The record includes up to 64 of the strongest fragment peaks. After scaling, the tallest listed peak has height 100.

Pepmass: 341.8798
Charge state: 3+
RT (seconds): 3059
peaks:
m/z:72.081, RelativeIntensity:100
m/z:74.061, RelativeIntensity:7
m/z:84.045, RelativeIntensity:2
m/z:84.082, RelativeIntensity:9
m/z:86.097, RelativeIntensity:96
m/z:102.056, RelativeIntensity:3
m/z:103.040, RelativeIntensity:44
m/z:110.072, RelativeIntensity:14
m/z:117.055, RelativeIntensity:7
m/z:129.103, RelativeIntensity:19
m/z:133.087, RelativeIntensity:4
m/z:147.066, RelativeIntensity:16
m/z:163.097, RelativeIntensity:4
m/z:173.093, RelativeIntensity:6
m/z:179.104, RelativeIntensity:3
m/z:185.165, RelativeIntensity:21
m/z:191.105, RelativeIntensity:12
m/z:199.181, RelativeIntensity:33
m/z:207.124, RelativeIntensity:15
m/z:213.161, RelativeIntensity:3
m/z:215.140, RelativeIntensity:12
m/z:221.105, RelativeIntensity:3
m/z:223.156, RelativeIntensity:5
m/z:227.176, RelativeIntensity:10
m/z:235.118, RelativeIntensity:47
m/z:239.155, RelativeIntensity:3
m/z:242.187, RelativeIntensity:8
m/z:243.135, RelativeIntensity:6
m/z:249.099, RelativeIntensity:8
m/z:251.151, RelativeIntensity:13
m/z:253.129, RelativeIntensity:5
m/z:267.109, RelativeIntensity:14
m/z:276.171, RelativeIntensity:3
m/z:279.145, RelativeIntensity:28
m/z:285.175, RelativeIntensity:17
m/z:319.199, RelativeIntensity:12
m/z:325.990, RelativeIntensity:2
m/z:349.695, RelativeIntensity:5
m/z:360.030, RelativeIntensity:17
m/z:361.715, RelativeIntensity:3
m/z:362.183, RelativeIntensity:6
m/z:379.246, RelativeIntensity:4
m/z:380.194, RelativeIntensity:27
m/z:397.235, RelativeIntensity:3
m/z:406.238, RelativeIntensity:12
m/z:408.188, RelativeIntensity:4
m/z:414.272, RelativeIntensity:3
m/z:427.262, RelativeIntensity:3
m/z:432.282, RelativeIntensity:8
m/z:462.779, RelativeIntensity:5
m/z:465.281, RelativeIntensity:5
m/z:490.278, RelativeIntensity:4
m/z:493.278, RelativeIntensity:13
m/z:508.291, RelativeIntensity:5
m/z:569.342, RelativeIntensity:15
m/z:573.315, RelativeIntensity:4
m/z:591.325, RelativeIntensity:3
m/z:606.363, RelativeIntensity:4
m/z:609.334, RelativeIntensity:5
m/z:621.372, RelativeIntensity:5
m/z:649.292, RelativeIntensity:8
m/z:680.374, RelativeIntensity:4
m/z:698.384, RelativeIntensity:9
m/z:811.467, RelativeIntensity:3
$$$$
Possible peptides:
  VLLEHLKTA [99%]
Molecular formula: C47H82N12O13 | Calculated mass: 1022.6124 Da | Precursor error: +5.0 ppm | Share of listed intensity explained: 67% | Cleavages seen: 7 of 8 | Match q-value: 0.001 | Species: Homo sapiens | Neutral mass: 1022.618 Da
Explained peaks:
72.081	Imm-V
86.097	Imm-L/I
199.181	internal-LL-CO
380.194	internal-LEH
185.165	a2
285.175	y5++
569.342	y5
110.072	Imm-H
267.109	internal-EH
251.151	internal-HL
493.278	internal-LLEH
319.199	y3
191.105	y2
406.238	y7++
215.140	internal-LE-CO
227.176	internal-LL
84.082	Imm-K-NH3
698.384	y6
242.187	internal-LK
432.282	y4
249.099	internal-EH-H2O
74.061	Imm-T
362.183	internal-LEH-H2O
243.135	internal-LE
173.093	y2-H2O
508.291	internal-EHLK
223.156	internal-HL-CO
462.779	y8++
349.695	y6++
680.374	y6-H2O
379.246	internal-HLK
102.056	Imm-E
276.171	y5-H2O++
414.272	y4-H2O
213.161	b2
397.235	y7-H2O++
811.467	y7
84.045	Imm-E-H2O

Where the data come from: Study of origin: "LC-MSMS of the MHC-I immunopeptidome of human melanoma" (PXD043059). The sample under study is from Homo sapiens. Conditions of this sample: extract: MHC class I immunoprecipitated peptides. Measurement was carried out with no protease digestion. Acquisition instrument: orbitrap.